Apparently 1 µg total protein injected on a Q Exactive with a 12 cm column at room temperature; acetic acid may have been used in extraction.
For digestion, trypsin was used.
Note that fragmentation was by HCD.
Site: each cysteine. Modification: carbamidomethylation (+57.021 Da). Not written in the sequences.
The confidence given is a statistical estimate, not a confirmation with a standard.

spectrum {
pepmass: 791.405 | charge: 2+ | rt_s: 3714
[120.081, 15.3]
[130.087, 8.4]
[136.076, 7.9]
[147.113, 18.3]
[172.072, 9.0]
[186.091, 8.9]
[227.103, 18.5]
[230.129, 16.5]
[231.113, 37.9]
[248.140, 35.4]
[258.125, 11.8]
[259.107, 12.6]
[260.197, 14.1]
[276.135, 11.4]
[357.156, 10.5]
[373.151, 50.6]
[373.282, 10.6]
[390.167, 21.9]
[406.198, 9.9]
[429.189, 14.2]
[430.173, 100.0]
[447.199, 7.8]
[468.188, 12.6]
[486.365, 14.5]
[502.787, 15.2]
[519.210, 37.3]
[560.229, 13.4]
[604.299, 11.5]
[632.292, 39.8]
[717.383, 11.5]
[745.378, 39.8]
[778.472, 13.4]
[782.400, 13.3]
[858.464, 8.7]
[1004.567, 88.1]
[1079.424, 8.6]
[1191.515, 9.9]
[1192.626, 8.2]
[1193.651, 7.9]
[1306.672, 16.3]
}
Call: QFNGMPEYELLIK
Reliability: 99%
PTMs: none; Formula: C73H112N16O21S; Bonds covered: 9 of 12; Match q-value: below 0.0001; Precursor neutral mass: 1580.795 Da
Peaks accounted for: {"imm(F)": 120.081, "y1-NH3": 130.087, "imm(Y)": 136.076, "y1": 147.113, "internal-NG": 172.072, "internal-PE": 227.103, "a2": 248.140, "b2-H2O": 258.125, "b2-NH3": 259.107, "y2": 260.197, "b2": 276.135, "b3-NH3": 373.151, "y3": 373.282, "internal-PEY": 390.167, "internal-YEL": 406.198, "b4-H2O": 429.189, "b4-NH3": 430.173, "b4": 447.199, "y4": 486.365, "y8^2": 502.787, "internal-PEYE": 519.210, "b5-H2O": 560.229, "internal-PEYEL": 632.292, "internal-PEYELL": 745.378, "y6": 778.472, "parent-H2O^2": 782.400, "y8": 1004.567, "b9-NH3": 1079.424, "b10-H2O": 1191.515, "y10": 1192.626, "y11": 1306.672}